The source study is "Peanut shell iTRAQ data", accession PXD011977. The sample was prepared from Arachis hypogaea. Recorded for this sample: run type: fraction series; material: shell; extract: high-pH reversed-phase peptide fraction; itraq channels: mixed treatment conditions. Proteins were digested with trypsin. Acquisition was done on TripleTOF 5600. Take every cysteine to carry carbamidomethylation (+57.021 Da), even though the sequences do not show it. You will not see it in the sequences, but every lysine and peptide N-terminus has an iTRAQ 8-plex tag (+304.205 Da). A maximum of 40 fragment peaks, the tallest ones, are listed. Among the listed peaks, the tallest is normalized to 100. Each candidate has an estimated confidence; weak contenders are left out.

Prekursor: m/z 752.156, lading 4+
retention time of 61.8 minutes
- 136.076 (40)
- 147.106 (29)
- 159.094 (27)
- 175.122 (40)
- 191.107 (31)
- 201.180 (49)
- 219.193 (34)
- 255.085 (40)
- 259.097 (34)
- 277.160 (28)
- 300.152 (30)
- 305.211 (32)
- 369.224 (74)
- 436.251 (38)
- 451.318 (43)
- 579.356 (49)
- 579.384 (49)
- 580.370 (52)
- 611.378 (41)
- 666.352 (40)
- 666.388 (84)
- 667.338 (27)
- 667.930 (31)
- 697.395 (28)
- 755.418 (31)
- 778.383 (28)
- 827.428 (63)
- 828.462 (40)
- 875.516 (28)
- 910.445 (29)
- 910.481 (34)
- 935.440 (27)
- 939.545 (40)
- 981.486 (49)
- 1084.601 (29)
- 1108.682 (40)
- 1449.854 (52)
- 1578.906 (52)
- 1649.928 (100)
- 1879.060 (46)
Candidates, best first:
- KIEELLDEAVEFADESPLPPR (prob. 0.99)
Modifications: only the fixed ones
Formula: C121[13C]14H217N31[15N]2O43
Intensity explained: 45%
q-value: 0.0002
Measured neutral mass: 3004.595 Da
Annotation:
- 136.076 (40) "none"
- 147.106 (29) "none"
- 159.094 (27) "none"
- 175.122 (40) "y1"
- 191.107 (31) "none"
- 201.180 (49) "none"
- 219.193 (34) "none"
- 255.085 (40) "none"
- 259.097 (34) "none"
- 277.160 (28) "none"
- 300.152 (30) "EAV internal"
- 305.211 (32) "intact tag"
- 369.224 (74) "y3"
- 436.251 (38) "none"
- 451.318 (43) "none"
- 579.356 (49) "y5"
- 579.384 (49) "none"
- 580.370 (52) "none"
- 611.378 (41) "b5(2+)"
- 666.352 (40) "none"
- 666.388 (84) "y6"
- 667.338 (27) "none"
- 667.930 (31) "b6(2+)"
- 697.395 (28) "none"
- 755.418 (31) "none"
- 778.383 (28) "none"
- 827.428 (63) "none"
- 828.462 (40) "none"
- 875.516 (28) "none"
- 910.445 (29) "y8"
- 910.481 (34) "none"
- 935.440 (27) "none"
- 939.545 (40) "b11(2+)"
- 981.486 (49) "y9"
- 1084.601 (29) "none"
- 1108.682 (40) "b4"
- 1449.854 (52) "b7"
- 1578.906 (52) "b8"
- 1649.928 (100) "b9"
- 1879.060 (46) "none"